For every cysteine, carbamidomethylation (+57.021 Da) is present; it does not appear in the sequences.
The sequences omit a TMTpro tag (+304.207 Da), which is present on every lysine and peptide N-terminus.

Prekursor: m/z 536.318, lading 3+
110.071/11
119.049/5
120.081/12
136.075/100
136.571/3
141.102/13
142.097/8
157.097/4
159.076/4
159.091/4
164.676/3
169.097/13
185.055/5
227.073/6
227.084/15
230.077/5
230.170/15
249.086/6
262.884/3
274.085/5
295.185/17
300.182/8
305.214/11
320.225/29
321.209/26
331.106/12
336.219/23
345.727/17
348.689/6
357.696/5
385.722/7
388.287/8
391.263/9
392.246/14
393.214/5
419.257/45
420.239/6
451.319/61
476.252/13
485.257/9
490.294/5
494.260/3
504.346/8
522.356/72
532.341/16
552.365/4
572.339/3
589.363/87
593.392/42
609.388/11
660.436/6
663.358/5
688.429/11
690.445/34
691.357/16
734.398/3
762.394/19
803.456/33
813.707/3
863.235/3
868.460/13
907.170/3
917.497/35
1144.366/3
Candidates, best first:
  NIGVDNPAAK 99%
PTMs: only the fixed ones
Formula: C58[13C]14H121N15[15N]4O21
Theoretical neutral mass: 1605.9336 Da
Share of listed intensity explained: 52%
Source protein: T-complex protein 1 subunit beta (Cct2, Q5XIM9)
Residues: 73-82
Neutral mass: 1605.932 Da
Peak labels: 141.102 int. PA-CO, 157.097 int. GV, 169.097 int. PA, 230.077 int. DN, 305.214 cleaved tag, 345.727 y4++, 391.263 a1+, 419.257 b1+, 451.319 y1+, 504.346 a2+, 522.356 y2+, 532.341 b2+, 572.339 b3-NH3+, 589.363 b3+, 593.392 y3+, 660.436 a4+, 688.429 b4+, 690.445 y4+, 803.456 b5+, 917.497 b6+

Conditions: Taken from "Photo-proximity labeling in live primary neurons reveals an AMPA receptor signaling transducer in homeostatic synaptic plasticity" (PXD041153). Sample species: Rattus norvegicus. Experimental condition: material: primary neurons. The protease used was trypsin. Instrument | Orbitrap Exploris 480. The peak lists were processed by MaxQuant, which moves fragments of known charge to their 1+ m/z.